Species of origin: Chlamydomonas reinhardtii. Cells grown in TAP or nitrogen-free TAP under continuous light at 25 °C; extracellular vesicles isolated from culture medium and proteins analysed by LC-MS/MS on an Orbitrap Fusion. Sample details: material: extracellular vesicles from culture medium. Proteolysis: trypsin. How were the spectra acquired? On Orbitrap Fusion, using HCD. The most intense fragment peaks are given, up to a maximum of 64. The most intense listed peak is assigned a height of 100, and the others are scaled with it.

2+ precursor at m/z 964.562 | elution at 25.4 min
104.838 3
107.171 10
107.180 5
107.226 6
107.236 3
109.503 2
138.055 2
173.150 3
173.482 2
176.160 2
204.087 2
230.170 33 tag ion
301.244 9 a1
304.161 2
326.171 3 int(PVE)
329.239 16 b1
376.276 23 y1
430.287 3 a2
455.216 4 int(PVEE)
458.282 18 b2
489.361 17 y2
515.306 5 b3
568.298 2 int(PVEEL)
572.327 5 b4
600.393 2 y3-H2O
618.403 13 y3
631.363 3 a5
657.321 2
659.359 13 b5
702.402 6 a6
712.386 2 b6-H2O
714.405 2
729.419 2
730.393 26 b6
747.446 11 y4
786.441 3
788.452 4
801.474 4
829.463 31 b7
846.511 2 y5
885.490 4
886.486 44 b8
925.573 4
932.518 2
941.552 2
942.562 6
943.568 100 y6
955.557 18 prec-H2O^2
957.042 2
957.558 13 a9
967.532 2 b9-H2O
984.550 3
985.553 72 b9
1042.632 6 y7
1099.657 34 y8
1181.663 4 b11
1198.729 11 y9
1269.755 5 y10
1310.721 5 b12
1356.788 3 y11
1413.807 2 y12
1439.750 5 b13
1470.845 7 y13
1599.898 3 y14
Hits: {"[+229.1629]-VEGGSAVGVPVEELK[+229.1629]": 0.99}
Modifications: a TMT 6/10/11-plex tag on the N-terminus and a TMT 6/10/11-plex tag on K15
Chemical formula: C80[13C]8H148N18[15N]2O27
Calculated monoisotopic mass: 1927.1032 Da
Bond coverage: 14 of 14
Taxon: Chlamydomonas reinhardtii
Measured neutral mass: 1927.109 Da